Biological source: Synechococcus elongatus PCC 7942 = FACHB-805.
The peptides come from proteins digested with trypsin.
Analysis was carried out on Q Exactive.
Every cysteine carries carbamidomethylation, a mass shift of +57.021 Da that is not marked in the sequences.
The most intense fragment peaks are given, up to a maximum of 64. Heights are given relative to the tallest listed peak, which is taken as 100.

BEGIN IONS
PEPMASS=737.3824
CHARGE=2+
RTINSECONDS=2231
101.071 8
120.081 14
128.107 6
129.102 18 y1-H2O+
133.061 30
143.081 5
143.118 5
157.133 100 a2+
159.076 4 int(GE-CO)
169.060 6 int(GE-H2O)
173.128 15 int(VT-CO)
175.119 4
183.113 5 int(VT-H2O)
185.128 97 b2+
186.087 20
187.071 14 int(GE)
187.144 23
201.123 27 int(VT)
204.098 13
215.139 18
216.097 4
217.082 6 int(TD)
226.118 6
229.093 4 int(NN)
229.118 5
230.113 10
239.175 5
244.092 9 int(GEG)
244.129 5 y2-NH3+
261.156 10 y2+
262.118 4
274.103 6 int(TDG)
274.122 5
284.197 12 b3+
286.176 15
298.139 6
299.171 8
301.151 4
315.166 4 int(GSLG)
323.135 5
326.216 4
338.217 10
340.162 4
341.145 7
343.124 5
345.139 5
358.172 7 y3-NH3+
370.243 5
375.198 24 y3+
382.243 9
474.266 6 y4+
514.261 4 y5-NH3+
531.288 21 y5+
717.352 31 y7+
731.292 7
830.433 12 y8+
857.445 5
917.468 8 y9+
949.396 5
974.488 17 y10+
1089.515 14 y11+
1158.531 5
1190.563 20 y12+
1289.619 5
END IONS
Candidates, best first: {"AIVTDGSLGEGVNNK": "99%"}
Mods: none | Bond coverage: 11 of 14 | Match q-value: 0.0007